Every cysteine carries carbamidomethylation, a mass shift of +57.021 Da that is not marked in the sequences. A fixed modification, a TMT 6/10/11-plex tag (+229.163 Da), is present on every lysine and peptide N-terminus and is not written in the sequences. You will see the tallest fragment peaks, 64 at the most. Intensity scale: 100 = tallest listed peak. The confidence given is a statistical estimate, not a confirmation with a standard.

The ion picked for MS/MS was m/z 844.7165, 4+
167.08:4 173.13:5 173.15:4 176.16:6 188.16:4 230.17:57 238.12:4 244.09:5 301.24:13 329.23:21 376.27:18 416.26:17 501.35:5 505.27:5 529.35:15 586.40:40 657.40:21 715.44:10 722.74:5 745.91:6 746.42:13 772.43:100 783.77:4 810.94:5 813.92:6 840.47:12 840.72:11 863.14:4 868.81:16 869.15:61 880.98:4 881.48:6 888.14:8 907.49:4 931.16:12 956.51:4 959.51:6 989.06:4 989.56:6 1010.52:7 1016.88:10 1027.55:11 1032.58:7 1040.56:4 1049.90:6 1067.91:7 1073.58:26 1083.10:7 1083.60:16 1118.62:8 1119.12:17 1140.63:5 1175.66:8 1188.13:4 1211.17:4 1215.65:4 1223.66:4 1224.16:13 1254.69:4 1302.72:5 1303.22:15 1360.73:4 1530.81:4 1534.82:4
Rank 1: VSLQDPSALATSKESSKDEEPLK
Probability correct: 99%
Modified residues: only the fixed ones; Elemental formula: C136[13C]16H255N31[15N]4O49; Calculated mass: 3374.8956 Da; Mass error: -17.4 ppm; Explained intensity: 63%; Backbone bonds with an ion: 16 of 22; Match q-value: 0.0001; Protein: Microtubule-associated protein 2 (Map2, P20357); Position in protein: 350-372; Measured neutral mass: 3374.837 Da
Marked peaks:
* 772.43 = b5+
* 230.17 = intact tag
* 586.40 = y3+
* 329.23 = b1+
* 657.40 = b4+
* 376.27 = y1+
* 1119.12 = y14++ isotope
* 416.26 = b2+
* 868.81 = y18+++
* 1083.60 = y13++ isotope
* 529.35 = b3+
* 301.24 = a1+
* 840.47 = precursor-NH3++++
* 1027.55 = b8+
* 840.72 = precursor-NH3++++ isotope
* 715.44 = y4+
* 1118.62 = y14++
* 1083.10 = y13++
* 1010.52 = b8-NH3+
* 1032.58 = y12++
* 989.56 = y11++ isotope
* 959.51 = y6+
* 745.91 = y9++
* 244.09 = int QD
* 501.35 = a3+
* 1140.63 = b9+
* 1302.72 = y18++
* 989.06 = y11++
* 783.77 = y15+++
* 956.51 = b7+

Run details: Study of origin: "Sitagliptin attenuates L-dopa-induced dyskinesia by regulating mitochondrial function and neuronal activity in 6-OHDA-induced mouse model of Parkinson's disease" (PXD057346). In terms of species, the sample is from Mus musculus. The sample: run type: fraction series; material: striatum; mixed conditions: vehicle + L-dopa and sitagliptin + L-dopa; fraction: fraction 01. Proteolysis was carried out with trypsin. Instrument: Orbitrap Exploris 240, HCD.